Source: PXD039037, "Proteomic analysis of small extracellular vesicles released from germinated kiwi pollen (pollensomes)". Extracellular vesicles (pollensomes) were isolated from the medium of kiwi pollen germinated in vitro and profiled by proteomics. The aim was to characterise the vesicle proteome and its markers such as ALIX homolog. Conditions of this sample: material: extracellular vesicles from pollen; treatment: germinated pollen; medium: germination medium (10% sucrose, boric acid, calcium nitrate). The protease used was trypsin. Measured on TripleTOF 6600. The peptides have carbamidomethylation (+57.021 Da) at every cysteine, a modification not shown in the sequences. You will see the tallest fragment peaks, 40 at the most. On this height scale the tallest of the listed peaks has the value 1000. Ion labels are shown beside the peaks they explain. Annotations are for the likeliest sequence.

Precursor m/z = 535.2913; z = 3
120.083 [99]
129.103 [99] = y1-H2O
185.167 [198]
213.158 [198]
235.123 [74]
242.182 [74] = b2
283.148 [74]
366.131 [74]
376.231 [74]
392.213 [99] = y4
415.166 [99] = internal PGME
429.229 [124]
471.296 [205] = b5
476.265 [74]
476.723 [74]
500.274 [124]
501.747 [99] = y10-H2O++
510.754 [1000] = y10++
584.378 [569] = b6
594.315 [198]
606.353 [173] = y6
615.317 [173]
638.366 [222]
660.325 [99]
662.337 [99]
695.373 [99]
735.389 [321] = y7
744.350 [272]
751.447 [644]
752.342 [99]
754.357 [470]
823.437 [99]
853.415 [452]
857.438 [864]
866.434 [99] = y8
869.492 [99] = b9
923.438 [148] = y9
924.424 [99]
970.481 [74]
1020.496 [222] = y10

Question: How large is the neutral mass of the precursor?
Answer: First m/z − 1.00728, then × 3: 1602.852 Da.

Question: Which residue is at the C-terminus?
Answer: Lysine [K].

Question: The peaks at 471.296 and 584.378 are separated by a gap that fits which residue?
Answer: Delta = 113.082; match: leucine or isoleucine (L/I) (residue mass 113.084).

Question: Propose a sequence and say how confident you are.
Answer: KIASALPGMETLSSAK 90%

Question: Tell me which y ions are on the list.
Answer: y4, y6, y7, y8, y9 and y10.